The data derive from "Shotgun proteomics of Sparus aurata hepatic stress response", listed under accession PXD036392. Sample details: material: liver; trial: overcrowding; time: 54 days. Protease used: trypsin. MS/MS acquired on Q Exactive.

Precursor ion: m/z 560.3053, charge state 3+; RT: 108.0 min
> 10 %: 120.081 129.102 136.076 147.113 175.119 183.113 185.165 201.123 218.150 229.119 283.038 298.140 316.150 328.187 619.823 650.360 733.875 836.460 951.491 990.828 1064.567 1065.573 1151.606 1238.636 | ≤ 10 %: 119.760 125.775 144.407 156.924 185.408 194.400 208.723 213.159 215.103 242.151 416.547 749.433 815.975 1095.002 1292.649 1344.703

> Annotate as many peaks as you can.
147.113 = y1 +K | 218.150 = y2 +A | 183.113 = y3 2+ +F | 650.360 = y5 +RE | 749.433 = y6 +V | 836.460 = y7 +S | 951.491 = y8 +D | 1064.567 = y9 +L | 1151.606 = y10 +S | 1238.636 = y11 +S | 619.823 = y11 2+ | 733.875 = y13 2+ +DL | 213.159 = b2 +LV | 328.187 = b3 +D | 129.102 = y1-H2O | 201.123 = y2-NH3 | 185.165 = a2 | 215.103 = internal VD | 229.119 = internal DL | 298.140 = internal DLS-H2O | 316.150 = internal DLS | 120.081 = Imm-F | 1065.573 = y9 M+1

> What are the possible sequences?
LVDLSSLDSVREFAK, 0.99

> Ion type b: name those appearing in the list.
b2 and b3.

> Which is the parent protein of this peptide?
Zgc:64106 (zgc:64106, A0A671U413), residues 99 to 113.

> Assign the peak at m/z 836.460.
m/z 836.460 corresponds to y7, i.e. the last 7 residues (SVREFAK), charge 1+.